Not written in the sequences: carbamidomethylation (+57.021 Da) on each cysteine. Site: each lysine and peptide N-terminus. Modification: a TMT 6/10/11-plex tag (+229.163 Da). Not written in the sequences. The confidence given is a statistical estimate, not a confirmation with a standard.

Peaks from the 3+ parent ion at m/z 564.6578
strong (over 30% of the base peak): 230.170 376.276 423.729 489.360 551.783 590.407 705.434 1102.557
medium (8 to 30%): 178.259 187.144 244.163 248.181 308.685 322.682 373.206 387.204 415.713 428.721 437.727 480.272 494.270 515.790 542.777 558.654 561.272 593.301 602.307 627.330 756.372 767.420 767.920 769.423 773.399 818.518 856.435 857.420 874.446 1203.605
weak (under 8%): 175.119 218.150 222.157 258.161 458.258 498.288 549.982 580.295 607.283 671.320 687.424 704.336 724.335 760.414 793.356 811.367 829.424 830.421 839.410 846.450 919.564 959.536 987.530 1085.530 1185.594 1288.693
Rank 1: REEETLDTIK (prob. 0.99)
Error: +0.5 ppm | Matched intensity: 70% | Bonds covered: 8 of 9 | Source protein: RNA helicase (LOC100766941, G3IG24) | Organism: Cricetulus griseus | Residues whose order the peaks leave open: R1-E2
Interpreted peaks: 230.170: whole tag, 258.161: b2^2+, 322.682: b3^2+, 376.276: y1, 387.204: b4^2+, 428.721: b5-H2O^2+, 437.727: b5^2+, 489.360: y2, 494.270: b6^2+, 498.288: b2-NH3, 542.777: b7-H2O^2+, 551.783: b7^2+, 558.654: parent-H2O^3+, 590.407: y3, 593.301: b8-H2O^2+, 602.307: b8^2+, 627.330: b3-NH3, 687.424: y4-H2O, 705.434: y4, 756.372: b4-NH3, 773.399: b4, 818.518: y5, 846.450: a5, 856.435: b5-H2O, 857.420: b5-NH3, 874.446: b5, 919.564: y6, 959.536: a6, 987.530: b6, 1085.530: b7-NH3, 1102.557: b7, 1185.594: b8-H2O, 1203.605: b8, 1288.693: y9-H2O

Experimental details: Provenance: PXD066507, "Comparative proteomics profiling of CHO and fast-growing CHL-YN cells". The origin of the sample is Cricetulus griseus. Sample conditions: tmt channels: CHO-K1-IgG cells, CHL-YN-IgG cells, lung tissue (triplicates); fraction: 23. Cleavage enzyme: trypsin. The mass spectrometer used was Orbitrap Fusion Lumos, with HCD as the fragmentation method.